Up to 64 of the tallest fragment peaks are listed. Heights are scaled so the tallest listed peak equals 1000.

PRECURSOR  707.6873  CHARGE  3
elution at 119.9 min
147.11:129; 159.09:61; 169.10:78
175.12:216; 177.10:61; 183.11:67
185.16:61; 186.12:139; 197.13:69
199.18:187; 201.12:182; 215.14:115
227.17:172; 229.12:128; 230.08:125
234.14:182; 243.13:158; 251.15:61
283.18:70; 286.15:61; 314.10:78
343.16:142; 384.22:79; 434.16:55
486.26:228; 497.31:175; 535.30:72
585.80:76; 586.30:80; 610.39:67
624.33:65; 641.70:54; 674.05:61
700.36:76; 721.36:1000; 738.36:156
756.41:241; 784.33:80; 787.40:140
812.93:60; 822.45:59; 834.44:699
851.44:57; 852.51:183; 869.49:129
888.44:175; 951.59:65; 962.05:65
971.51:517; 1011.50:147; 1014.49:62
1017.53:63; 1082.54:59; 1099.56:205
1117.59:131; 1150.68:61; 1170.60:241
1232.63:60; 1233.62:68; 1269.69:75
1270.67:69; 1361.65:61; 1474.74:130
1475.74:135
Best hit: VGFN[Deamidated]DLLEDTKTYYQVSK [more likely than not]; VGFNDLLEDTKTYYQVSK picked at isotope +1 [less likely]
Source protein: Letm1 RBD domain-containing protein (MEDL_48394, A0A8S3TZA9); Organism: Mytilus edulis; Precursor neutral mass: 2120.040 Da
Fragment assignments (best match): y(1) at 147.11 | y(2) at 234.14 | y(5) at 624.33 | y(6) at 787.40 | y(7) at 888.44 | y(9) at 1117.59 | y(10) at 1232.63 | y(11) at 1361.65 | y(12) at 1474.74 | y(17)^2+ at 1011.50 | b(11) at 1233.62 | y(9)-H2O at 1099.56 | b(3)-H2O at 286.15 | y(12) isotope at 1475.74

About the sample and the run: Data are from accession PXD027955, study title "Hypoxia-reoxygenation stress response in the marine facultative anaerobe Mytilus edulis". The sample derives from Mytilus edulis. Recorded for this sample: material: digestive gland mitochondria; extract: phosphoprotein enrichment; treatment: hypoxia-reoxygenation (10 min anoxia, 15 min reoxygenation). Enzymatic digestion was performed using trypsin. The peptides were measured on Q Exactive.